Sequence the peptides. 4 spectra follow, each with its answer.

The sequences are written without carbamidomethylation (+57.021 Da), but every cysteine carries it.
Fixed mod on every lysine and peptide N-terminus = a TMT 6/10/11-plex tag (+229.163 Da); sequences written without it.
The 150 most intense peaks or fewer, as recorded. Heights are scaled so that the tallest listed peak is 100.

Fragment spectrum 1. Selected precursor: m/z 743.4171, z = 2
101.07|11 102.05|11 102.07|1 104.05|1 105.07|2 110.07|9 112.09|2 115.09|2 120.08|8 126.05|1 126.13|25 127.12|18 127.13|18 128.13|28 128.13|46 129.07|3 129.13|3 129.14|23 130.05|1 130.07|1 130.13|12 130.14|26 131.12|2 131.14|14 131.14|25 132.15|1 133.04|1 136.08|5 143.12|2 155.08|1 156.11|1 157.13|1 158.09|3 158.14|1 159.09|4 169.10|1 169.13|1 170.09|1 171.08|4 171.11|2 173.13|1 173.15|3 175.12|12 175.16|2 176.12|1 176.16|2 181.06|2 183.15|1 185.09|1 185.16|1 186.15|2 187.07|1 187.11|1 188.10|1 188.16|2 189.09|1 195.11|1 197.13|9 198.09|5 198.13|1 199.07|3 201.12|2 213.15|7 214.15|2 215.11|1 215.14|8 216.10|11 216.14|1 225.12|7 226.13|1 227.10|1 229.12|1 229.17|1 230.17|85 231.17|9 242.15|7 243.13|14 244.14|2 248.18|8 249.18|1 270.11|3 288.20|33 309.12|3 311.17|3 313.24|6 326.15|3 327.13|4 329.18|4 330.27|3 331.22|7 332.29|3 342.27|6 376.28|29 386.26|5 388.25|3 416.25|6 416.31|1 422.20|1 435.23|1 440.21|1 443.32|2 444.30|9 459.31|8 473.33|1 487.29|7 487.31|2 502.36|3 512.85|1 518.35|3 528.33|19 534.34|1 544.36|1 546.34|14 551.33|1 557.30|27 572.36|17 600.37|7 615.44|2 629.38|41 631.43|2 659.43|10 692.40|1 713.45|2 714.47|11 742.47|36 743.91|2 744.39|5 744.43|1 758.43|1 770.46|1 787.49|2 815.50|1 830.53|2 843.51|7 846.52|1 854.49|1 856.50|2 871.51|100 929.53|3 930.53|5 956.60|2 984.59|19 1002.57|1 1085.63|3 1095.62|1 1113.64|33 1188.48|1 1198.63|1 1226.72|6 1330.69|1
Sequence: WALLTDPGDIR
Match confidence: very likely
Chemical formula: C65[13C]4H109N16[15N]O19
Precursor error: +0.4 ppm
Bonds covered: 7 of 10
Observed mass: 1484.820 Da
Peak identities: {"175.12": "y(1)", "288.20": "y(2)", "557.30": "y(5)", "416.25": "b(1)", "487.29": "b(2)", "600.37": "b(3)", "713.45": "b(4)", "929.53": "b(6)", "1198.63": "b(9)", "158.09": "y(1)-NH3", "388.25": "a(1)", "112.09": "imm. R-NH3", "159.09": "imm. W", "230.17": "intact tag", "126.13": "reporter", "127.12": "reporter", "127.13": "reporter", "128.13": "reporter", "128.13": "reporter", "129.13": "reporter", "129.14": "reporter", "130.13": "reporter", "130.14": "reporter", "131.14": "reporter", "131.14": "reporter", "132.15": "reporter iso1", "176.12": "y(1) iso1", "231.17": "intact tag iso1"}

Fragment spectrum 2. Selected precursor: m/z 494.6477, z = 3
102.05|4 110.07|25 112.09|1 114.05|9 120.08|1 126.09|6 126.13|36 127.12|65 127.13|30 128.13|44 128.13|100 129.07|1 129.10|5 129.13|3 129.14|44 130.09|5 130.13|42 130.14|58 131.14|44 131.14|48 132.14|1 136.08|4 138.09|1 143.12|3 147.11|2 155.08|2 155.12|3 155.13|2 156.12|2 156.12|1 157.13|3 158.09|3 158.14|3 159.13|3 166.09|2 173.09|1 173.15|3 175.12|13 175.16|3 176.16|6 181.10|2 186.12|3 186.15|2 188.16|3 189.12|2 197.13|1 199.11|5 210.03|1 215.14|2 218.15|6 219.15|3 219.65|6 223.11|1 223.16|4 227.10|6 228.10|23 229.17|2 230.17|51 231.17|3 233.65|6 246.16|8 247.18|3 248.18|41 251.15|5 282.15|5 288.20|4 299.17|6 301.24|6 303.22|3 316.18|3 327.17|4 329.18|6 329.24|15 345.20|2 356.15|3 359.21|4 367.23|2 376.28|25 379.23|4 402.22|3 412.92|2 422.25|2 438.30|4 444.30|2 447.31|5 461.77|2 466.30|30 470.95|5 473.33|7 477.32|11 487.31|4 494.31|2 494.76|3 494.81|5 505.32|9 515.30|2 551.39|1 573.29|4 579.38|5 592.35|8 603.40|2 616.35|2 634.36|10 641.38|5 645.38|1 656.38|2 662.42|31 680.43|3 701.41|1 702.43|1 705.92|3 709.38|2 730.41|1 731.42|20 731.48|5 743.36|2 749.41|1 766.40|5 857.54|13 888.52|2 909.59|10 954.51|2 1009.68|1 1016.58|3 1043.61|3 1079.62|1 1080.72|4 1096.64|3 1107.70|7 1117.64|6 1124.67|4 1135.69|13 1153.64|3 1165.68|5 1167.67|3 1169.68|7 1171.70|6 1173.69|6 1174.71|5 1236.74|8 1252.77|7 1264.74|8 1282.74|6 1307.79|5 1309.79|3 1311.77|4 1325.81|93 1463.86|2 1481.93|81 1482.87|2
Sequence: GDKYIAK
Match confidence: very likely
Chemical formula: C60[13C]12H119N12[15N]3O17
Precursor error: -0.6 ppm
Bonds covered: 4 of 6
Observed mass: 1480.921 Da
Peak identities: {"376.28": "y(1)", "447.31": "y(2)", "1080.72": "y(5)", "402.22": "b(2)", "461.77": "b(4)++", "731.48": "a(3)", "1481.93": "p", "136.08": "imm. Y", "230.17": "intact tag", "126.13": "reporter", "127.12": "reporter", "127.13": "reporter", "128.13": "reporter", "128.13": "reporter", "129.13": "reporter", "129.14": "reporter", "130.13": "reporter", "130.14": "reporter", "131.14": "reporter", "131.14": "reporter", "132.14": "reporter iso1", "231.17": "intact tag iso1"}

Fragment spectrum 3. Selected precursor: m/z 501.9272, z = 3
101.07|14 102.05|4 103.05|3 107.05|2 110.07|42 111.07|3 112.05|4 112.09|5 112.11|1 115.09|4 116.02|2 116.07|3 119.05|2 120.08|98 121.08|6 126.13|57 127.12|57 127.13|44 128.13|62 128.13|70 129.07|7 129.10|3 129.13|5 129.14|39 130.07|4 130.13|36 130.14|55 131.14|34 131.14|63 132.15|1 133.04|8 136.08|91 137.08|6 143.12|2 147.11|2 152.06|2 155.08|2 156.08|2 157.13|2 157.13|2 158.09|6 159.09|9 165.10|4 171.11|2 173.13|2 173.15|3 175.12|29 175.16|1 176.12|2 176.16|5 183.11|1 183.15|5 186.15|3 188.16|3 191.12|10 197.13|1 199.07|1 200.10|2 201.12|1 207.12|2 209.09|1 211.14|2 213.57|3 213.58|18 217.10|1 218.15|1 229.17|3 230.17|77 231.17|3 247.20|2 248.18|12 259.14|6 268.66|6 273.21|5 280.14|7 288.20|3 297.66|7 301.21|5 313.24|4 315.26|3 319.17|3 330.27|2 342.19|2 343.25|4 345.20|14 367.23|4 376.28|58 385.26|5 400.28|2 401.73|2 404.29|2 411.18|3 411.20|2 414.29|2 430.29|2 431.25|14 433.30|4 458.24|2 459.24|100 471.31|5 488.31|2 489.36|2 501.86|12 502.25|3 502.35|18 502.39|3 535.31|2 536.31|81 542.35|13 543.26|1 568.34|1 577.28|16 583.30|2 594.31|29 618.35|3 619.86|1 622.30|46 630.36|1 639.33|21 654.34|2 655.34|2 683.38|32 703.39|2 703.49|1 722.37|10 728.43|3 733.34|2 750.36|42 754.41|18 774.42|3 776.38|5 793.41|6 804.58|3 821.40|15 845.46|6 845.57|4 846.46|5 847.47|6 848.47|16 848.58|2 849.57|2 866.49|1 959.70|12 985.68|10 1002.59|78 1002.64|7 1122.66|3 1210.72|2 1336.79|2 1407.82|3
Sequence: DNYQAFCK
Match confidence: near certain
Chemical formula: C61[13C]8H104N14[15N]2O19S
Precursor error: +0.3 ppm
Bonds covered: 7 of 7
Observed mass: 1502.760 Da
Peak identities: {"376.28": "y(1)", "536.31": "y(2)", "268.66": "y(2)++", "683.38": "y(3)", "342.19": "y(3)++", "754.41": "y(4)", "345.20": "b(1)", "459.24": "b(2)", "622.30": "b(3)", "750.36": "b(4)", "821.40": "b(5)", "733.34": "b(4)-NH3", "431.25": "a(2)", "594.31": "a(3)", "722.37": "a(4)", "793.41": "a(5)", "200.10": "int. QA", "101.07": "imm. Q", "120.08": "imm. F", "133.04": "imm. C(cam)", "136.08": "imm. Y", "230.17": "intact tag", "126.13": "reporter", "127.12": "reporter", "127.13": "reporter", "128.13": "reporter", "128.13": "reporter", "129.13": "reporter", "129.14": "reporter", "130.13": "reporter", "130.14": "reporter", "131.14": "reporter", "131.14": "reporter", "121.08": "imm. F iso1", "132.15": "reporter iso1", "137.08": "imm. Y iso1", "231.17": "intact tag iso1"}

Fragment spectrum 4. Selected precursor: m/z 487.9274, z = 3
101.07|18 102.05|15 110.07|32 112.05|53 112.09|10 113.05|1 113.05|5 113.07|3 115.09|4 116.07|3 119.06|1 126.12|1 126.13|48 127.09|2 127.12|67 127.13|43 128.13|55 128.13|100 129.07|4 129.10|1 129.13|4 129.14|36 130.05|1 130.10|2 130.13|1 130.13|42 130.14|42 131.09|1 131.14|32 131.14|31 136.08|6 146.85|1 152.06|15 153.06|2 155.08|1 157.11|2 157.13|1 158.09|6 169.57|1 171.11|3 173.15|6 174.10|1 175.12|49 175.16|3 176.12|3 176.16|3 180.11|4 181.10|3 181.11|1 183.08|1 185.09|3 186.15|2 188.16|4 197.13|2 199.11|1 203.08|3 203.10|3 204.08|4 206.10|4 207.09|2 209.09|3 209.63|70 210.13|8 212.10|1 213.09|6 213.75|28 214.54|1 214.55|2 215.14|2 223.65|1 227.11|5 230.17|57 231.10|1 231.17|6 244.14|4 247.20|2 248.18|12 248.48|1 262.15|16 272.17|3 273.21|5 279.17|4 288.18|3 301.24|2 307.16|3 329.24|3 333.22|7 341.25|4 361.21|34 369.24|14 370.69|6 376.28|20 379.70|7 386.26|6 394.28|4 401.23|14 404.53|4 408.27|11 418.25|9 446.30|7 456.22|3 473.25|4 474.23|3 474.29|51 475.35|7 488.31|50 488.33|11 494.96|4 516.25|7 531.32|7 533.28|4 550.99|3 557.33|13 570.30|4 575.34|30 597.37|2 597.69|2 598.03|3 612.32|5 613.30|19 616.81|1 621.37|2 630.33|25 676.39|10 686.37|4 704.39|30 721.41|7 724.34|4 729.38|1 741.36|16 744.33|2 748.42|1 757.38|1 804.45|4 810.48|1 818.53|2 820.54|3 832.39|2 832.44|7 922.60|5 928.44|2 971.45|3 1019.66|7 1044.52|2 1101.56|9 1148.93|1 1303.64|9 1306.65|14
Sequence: MITEQPDSRR
Match confidence: near certain
Chemical formula: C57[13C]4H105N18[15N]O20S
Precursor error: -0.3 ppm
Bonds covered: 8 of 9
Observed mass: 1460.760 Da
Peak identities: {"175.12": "y(1)", "418.25": "y(3)", "209.63": "y(3)++", "533.28": "y(4)", "630.33": "y(5)", "379.70": "y(6)++", "1101.56": "y(9)", "361.21": "b(1)", "474.29": "b(2)", "575.34": "b(3)", "704.39": "b(4)", "832.44": "b(5)", "1044.52": "b(7)", "157.11": "y(1)-H2O", "158.09": "y(1)-NH3", "401.23": "y(3)-NH3", "516.25": "y(4)-NH3", "612.32": "y(5)-H2O", "613.30": "y(5)-NH3", "307.16": "y(5)-NH3++", "741.36": "y(6)-NH3", "370.69": "y(6)-H2O++", "971.45": "y(8)-NH3", "557.33": "b(3)-H2O", "686.37": "b(4)-H2O", "333.22": "a(1)", "446.30": "a(2)", "676.39": "a(4)", "804.45": "a(5)", "185.09": "int. PD-CO", "197.13": "int. IT-H2O", "203.10": "int. TE-CO", "213.09": "int. PD", "215.14": "int. IT", "231.10": "int. TE", "244.14": "int. SR", "456.22": "int. PDSR", "101.07": "imm. Q", "102.05": "imm. E", "112.09": "imm. R-NH3", "230.17": "intact tag", "126.12": "reporter", "126.13": "reporter", "127.12": "reporter", "127.13": "reporter", "128.13": "reporter", "128.13": "reporter", "129.13": "reporter", "129.14": "reporter", "130.13": "reporter", "130.13": "reporter", "130.14": "reporter", "131.14": "reporter", "131.14": "reporter", "176.12": "y(1) iso1", "210.13": "y(3)++ iso1", "231.17": "intact tag iso1"}

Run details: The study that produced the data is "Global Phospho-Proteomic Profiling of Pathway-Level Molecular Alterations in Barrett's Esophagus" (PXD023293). Source species: Homo sapiens. Protein cleavage by trypsin. The data come from Q Exactive HF-X. Note that fragments of known charge are reported as if singly charged.